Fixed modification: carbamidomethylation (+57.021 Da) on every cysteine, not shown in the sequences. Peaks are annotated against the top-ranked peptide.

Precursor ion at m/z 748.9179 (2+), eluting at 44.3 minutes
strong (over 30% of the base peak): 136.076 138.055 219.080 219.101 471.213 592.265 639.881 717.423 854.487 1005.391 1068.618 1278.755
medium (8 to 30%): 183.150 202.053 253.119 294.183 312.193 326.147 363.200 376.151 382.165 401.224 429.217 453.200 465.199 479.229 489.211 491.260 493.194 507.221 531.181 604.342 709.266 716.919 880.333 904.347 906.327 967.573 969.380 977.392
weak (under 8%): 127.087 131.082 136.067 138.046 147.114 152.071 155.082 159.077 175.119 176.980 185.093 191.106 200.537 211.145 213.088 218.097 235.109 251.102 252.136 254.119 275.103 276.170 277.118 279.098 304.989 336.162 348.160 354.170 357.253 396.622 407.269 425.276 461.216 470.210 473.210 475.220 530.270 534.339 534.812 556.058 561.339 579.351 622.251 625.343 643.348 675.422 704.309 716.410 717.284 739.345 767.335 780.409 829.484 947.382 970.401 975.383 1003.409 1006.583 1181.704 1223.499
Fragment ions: y7 = 854.487, y6 = 717.423, y11 = 1278.755, y9 = 1068.618, y11^2+ = 639.881, b2 = 219.080, precursor-CH4SO^2+ = 716.919, y8 = 967.573, y5 = 604.342, y4 = 491.260, y3 = 363.200, PIT internal = 312.193, b4 = 429.217, PIT-H2O internal = 294.183, a4 = 401.224, b6-H2O = 625.343, PITL internal = 425.276, y1 = 175.119, b9 = 1006.583, b7-CH4SO = 716.410, b7 = 780.409, b6 = 643.348, y10 = 1181.704, y9^2+ = 534.812, b2-CH4SO = 155.082, b5 = 530.270, b6-CH4SO = 579.351, PITLHL internal = 675.422, y2 = 276.170, b3-CH4SO = 252.136
Possible identities:
  AM[+15.9949]PITLHLLQSTR (99%)
Modifications: oxidation on M2
Theoretical neutral mass: 1495.8181 Da
Error: +2.1 ppm
Bonds covered: 11 of 12
Source protein: Transcription elongation factor A protein 2 (TCEA2, Q15560)
Order not fixed by the main ion series: A1-M2

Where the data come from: The sample was sourced from Homo sapiens. Proteins were subjected to digestion with trypsin. Tandem mass spectra were obtained by HCD.